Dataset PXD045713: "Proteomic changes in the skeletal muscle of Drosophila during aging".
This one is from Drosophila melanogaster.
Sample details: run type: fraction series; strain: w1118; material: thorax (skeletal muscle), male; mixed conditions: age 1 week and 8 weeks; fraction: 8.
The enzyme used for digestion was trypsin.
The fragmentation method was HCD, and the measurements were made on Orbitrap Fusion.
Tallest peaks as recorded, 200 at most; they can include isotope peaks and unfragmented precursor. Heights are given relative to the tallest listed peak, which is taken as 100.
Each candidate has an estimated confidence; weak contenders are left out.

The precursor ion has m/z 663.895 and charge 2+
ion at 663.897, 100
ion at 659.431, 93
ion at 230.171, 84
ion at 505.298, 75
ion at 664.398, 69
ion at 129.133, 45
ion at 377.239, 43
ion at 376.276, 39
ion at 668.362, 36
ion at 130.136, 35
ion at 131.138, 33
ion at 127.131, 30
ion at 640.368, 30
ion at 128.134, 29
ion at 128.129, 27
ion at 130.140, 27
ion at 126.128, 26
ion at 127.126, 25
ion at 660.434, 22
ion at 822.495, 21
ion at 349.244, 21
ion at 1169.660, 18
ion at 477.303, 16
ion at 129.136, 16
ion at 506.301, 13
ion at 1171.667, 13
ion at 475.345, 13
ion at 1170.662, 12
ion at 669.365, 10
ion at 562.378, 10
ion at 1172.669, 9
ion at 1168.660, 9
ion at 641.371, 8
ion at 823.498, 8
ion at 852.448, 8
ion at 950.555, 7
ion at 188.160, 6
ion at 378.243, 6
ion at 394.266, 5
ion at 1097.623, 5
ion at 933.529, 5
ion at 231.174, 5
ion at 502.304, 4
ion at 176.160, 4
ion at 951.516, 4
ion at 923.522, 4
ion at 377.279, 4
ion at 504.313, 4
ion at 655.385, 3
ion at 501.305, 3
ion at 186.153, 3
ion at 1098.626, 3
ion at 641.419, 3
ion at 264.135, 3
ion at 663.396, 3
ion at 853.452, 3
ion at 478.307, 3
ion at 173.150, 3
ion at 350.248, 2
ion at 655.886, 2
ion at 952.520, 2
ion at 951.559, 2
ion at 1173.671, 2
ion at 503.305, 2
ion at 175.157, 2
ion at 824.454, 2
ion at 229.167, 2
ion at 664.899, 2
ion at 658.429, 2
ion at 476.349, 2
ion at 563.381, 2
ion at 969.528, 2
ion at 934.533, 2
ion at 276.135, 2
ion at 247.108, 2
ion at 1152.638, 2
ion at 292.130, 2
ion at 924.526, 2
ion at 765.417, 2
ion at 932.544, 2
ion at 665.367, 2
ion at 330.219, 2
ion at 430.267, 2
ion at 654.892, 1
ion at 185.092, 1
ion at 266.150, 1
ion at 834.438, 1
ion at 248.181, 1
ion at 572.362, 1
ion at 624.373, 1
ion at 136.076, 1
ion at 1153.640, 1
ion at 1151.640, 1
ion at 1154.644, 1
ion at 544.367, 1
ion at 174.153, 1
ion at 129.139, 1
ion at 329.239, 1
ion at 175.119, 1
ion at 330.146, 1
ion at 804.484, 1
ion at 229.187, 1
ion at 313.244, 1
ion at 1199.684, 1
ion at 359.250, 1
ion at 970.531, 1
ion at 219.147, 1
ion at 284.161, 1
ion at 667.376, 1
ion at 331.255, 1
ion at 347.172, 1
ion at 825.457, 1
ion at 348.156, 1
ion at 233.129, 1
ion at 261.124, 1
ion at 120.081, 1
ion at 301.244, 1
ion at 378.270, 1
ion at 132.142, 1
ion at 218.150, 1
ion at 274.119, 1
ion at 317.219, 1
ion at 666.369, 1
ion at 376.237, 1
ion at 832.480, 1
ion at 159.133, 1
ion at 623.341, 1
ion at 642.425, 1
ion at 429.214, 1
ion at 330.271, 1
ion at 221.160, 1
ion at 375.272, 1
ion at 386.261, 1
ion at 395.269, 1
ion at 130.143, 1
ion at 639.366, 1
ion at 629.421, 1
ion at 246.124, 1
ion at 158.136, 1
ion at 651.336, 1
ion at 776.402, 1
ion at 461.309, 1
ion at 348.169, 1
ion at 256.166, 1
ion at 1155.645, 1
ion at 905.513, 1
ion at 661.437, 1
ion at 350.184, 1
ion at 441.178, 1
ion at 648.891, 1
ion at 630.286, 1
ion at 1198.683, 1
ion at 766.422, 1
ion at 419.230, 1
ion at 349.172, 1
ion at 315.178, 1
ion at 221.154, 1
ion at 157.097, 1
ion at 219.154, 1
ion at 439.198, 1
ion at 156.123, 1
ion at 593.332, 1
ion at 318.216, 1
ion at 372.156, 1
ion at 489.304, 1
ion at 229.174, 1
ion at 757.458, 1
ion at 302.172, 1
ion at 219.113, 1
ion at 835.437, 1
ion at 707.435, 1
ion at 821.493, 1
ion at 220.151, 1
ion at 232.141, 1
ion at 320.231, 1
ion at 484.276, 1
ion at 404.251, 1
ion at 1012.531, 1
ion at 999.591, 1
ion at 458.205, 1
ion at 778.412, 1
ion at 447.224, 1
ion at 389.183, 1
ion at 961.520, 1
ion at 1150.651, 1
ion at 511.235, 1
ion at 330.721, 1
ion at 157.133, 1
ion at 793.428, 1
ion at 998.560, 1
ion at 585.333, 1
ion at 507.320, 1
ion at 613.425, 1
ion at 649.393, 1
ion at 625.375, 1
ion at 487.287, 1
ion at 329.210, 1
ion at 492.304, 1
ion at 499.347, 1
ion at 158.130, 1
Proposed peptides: {"[TMT6plex]-FQYPSVK[TMT6plex]": "99%"}
Mods: a TMT 6/10/11-plex tag on the N-terminus and a TMT 6/10/11-plex tag on K7
Chemical formula: C58[13C]8H101N11[15N]2O15
Calculated monoisotopic mass: 1325.7749 Da
Intensity explained: 86%
Bond coverage: 6 of 6
Neutral mass: 1325.775 Da
Order taken from the database: none
What each peak is:
mz,ion
120.081,imm(F)
126.128,reporter ion
127.126,reporter ion
127.131,reporter ion
128.129,reporter ion
128.134,reporter ion
129.133,reporter ion
129.136,reporter ion
129.139,reporter ion
130.136,reporter ion
130.140,reporter ion
130.143,reporter ion
131.138,reporter ion
132.142,reporter ion 13C
136.076,imm(Y)
157.097,int. PS-28
185.092,int. PS
230.171,intact tag
231.174,intact tag 13C
233.129,int. YP-28
261.124,int. YP
264.135,int. QY-28
266.150,int. PSV-18
284.161,int. PSV
292.130,int. QY
330.146,int. YPS-18
330.219,y4^2+
330.721,y4^2+ 13C
348.156,int. YPS
349.244,a1
350.248,a1 13C
359.250,y1-17
376.276,y1
377.239,b1
377.279,y1 13C
378.243,b1 13C
389.183,int. QYP
447.224,int. YPSV
475.345,y2
476.349,y2 13C
477.303,a2
478.307,a2 13C
487.287,b2-18
505.298,b2
506.301,b2 13C
544.367,y3-18
562.378,y3
563.381,y3 13C
640.368,a3
641.371,a3 13C
641.419,y4-18
642.425,y4-18 13C
651.336,b3-17
654.892,parent-18^2+
655.385,parent-17^2+
655.886,parent-17^2+ 13C
659.431,y4
660.434,y4 13C
661.437,y4 13C2
663.897,parent^2+
664.398,parent^2+ 13C
664.899,parent^2+ 13C2
668.362,b3
669.365,b3 13C
765.417,b4
766.422,b4 13C
804.484,y5-18
822.495,y5
823.498,y5 13C
824.454,a5
825.457,a5 13C
834.438,b5-18
835.437,b5-18 13C
852.448,b5
853.452,b5 13C
923.522,a6
924.526,a6 13C
932.544,y6-18
933.529,y6-17
934.533,y6-17 13C
950.555,y6
951.516,b6
951.559,y6 13C
952.520,b6 13C